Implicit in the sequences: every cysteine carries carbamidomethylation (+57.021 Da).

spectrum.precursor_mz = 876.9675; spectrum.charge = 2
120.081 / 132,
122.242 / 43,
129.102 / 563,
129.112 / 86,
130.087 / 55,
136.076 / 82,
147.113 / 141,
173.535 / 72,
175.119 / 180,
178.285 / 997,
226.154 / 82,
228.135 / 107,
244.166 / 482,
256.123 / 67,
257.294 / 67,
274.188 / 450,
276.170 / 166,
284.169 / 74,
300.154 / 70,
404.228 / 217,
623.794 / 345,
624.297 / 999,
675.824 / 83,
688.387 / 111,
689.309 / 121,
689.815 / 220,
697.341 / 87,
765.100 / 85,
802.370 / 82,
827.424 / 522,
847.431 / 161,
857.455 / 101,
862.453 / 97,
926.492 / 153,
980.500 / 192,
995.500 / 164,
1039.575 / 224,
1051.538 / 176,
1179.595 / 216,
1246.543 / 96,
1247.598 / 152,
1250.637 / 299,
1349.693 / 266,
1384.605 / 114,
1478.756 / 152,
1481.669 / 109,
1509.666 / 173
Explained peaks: y1 = 175.119; y2 = 274.188; y8 = 980.500; y9 = 1051.538; y10 = 1179.595; y11 = 1250.637; y12 = 1349.693; b2 = 276.170; b3 = 404.228; immonium F = 120.081; immonium R = 129.112; immonium Y = 136.076
Candidates, best first: {"FKQVAQAYEVLSDVR": "near certain, 98%"}
Modified residues: none
Chemical formula: C79H125N21O24
Monoisotopic mass: 1751.9206 Da
Explained intensity: 26%
Bond coverage: 8 of 14
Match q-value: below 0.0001
Protein match: DnaJ homolog subfamily B member 3 (Dnajb3, O35723)
Residues: 46-60
Species: Mus musculus
Residues the ladder does not order: F1-K2, Y8-D13

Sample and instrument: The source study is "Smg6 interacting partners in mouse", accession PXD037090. organism=Mus musculus. Conditions of this sample: material: chromatoid body from testis; genotype: control (Smg6 floxed, Ngn3-Cre negative); extract: DDX4 immunoprecipitation (chromatoid body isolation). Peptides were generated by digestion with trypsin. Acquired on LTQ Orbitrap Elite with HCD.